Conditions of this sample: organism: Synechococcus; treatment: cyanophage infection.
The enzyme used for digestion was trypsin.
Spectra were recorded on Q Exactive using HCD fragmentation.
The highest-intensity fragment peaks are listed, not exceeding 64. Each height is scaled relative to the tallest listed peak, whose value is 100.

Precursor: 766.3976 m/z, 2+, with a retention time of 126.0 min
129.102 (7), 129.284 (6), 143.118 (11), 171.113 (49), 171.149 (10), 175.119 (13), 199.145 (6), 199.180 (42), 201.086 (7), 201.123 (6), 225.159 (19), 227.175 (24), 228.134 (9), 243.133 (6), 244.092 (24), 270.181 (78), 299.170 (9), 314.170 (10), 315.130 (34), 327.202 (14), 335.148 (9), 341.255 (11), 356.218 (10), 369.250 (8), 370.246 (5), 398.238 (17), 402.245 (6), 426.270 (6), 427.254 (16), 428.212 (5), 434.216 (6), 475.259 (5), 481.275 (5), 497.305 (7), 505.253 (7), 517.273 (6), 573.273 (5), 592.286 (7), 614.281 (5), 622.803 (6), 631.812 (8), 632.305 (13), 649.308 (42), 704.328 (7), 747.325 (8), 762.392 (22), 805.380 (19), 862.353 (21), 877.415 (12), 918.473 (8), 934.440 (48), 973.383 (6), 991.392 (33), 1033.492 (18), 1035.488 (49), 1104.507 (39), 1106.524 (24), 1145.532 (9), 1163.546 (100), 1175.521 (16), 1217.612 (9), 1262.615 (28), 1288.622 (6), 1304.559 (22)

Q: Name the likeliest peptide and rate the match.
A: VAVVGATGDIGSAVC[Carbamidomethyl]R
Conf.: 99%
Not ruled out: none

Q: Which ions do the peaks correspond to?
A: a2 = 143.12, b2 = 171.11, int VV-CO = 171.15, y1 = 175.12, int VV = 199.15, int VGA = 228.13, b3 = 270.18, int AVVG = 327.20, y2 = 335.15, a4 = 341.26, b4 = 369.25, b5 = 426.27, y3 = 434.22, b6 = 497.31, y4 = 505.25, y12-H2O++ = 573.27, y5 = 592.29, y13-H2O++ = 622.80, y13++ = 631.81, y6 = 649.31, y7 = 762.39, y8 = 877.42, y9 = 934.44, y10 = 1035.49, y11 = 1106.52, y12-H2O = 1145.53, y12 = 1163.55, y13 = 1262.62

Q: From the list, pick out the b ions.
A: b2, b3, b4, b5 and b6.

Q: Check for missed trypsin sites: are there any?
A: None were missed.

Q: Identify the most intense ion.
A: For m/z 1163.546, the assignment is y12: the last 12 residues (GATGDIGSAVCR), charge 1+.

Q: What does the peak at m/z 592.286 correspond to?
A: The m/z 592.286 peak is y5, meaning the last 5 residues (SAVCR), charge 1+.